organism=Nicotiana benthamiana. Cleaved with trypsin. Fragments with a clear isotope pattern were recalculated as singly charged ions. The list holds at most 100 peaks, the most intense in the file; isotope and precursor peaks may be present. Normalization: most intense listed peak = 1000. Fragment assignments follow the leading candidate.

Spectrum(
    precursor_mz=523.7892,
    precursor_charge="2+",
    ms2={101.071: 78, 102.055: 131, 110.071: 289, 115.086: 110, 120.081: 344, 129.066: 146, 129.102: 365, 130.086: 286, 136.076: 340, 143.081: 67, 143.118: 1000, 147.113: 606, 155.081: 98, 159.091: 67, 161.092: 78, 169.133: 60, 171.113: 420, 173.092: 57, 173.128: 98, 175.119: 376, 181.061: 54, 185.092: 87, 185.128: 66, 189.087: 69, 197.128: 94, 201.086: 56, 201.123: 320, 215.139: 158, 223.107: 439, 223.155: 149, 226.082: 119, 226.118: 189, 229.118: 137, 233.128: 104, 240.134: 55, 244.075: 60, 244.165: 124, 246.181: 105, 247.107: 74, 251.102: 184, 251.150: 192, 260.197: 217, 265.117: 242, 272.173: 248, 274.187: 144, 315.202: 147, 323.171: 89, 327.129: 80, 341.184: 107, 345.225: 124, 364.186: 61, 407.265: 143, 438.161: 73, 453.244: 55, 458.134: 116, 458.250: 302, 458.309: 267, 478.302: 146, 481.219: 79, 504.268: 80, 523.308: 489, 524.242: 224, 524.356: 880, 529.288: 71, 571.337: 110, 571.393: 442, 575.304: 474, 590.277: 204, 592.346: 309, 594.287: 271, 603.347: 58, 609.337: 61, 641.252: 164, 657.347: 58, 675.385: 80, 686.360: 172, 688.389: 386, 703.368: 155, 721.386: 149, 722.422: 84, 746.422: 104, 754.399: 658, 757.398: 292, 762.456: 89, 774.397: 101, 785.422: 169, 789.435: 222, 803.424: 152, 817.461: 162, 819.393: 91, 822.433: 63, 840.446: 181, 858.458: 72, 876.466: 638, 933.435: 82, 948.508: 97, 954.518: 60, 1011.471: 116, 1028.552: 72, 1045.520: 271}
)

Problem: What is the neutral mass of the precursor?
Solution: The value is 1045.564 Da, the product of (m/z − 1.00728) and 2.

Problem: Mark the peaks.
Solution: a2 (143.118), y8 (876.466), y1 (147.113), y5 (575.304), b2 (171.113), y6 (688.389), y1-H2O (129.102), y1-NH3 (130.086), y7 (789.435), immonium E (102.055), b4-H2O (341.184), y2 (246.181), y4 (504.268), y8-H2O (858.458), b3-H2O (240.134)

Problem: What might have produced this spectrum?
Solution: GLSTIAEEVK
Confidence: firm, 99%
Close rivals: none

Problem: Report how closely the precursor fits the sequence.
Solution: That is an error of -1.6 ppm, since the calculated m/z is 523.7900.